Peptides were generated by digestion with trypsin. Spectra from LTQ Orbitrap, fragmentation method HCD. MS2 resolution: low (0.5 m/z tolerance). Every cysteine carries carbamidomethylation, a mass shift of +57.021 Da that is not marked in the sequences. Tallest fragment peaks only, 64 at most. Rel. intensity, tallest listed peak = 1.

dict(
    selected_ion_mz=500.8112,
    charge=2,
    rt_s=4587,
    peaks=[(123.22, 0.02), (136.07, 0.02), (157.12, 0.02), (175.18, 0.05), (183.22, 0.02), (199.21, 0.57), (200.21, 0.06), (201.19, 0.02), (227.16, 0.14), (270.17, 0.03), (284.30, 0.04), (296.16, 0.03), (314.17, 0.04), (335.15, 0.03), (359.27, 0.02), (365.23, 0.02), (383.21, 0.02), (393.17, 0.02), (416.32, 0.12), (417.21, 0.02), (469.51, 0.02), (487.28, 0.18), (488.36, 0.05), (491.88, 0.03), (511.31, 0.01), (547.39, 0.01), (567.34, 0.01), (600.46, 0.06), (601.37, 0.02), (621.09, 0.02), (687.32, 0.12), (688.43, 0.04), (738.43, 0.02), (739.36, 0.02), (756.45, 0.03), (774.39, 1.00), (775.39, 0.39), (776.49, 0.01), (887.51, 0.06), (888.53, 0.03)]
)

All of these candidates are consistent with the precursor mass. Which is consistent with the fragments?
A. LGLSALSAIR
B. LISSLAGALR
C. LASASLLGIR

Result: B, LISSLAGALR.

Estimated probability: 99%
Marked peaks:
  157.12 y1-H2O
  175.18 y1
  199.21 a2
  227.16 b2
  270.17 y2-H2O
  296.16 b3-H2O
  314.17 b3
  335.15 y7-H2O++
  359.27 y3
  383.21 b4-H2O
  416.32 y4
  417.21 y4 isotope
  487.28 y5
  488.36 y5 isotope
  491.88 precursor-H2O++
  567.34 b6-H2O
  600.46 y6
  601.37 y6 isotope
  687.32 y7
  688.43 y7 isotope
  756.45 y8-H2O
  774.39 y8
  775.39 y8 isotope
  887.51 y9
  888.53 y9 isotope